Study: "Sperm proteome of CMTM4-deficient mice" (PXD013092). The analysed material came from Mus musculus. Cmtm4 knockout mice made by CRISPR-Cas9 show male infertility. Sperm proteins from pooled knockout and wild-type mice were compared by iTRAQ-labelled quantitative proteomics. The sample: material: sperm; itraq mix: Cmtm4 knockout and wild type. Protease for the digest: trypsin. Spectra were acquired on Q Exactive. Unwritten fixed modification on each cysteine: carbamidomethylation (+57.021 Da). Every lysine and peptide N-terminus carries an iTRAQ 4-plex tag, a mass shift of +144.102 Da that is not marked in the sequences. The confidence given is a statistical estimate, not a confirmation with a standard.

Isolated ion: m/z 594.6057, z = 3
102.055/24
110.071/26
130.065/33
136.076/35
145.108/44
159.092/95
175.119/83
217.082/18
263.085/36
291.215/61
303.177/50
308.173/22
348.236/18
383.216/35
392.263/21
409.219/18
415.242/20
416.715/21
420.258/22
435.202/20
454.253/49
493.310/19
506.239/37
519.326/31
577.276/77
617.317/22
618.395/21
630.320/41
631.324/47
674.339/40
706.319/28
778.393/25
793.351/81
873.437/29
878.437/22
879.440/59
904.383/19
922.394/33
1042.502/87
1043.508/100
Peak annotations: 175.12 [y1 +R], 435.20 [y3 +ME], 506.24 [y4 +A], 577.28 [y5 +A], 706.32 [y6 +E], 793.35 [y7 +S], 922.39 [y8 +E], 383.22 [b2 +TH], 454.25 [b3 +A], 617.32 [b4 +Y], 674.34 [b5 +G], 904.38 [y8-H2O], 217.08 [int ES], 102.06 [imm E], 110.07 [imm H], 136.08 [imm Y], 159.09 [imm W], 145.11 [tag ion]
Candidate peptides:
1. THAYGWESEAAMER, probability 0.99
Modifications: only the fixed ones
Calculated monoisotopic mass: 1780.7961 Da
Precursor error: -0.4 ppm
Share of listed intensity explained: 49%
Backbone bonds with an ion: 11 of 13
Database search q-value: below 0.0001
Measured neutral mass: 1780.795 Da
Order not shown by the fragments: T1-H2, M12-E13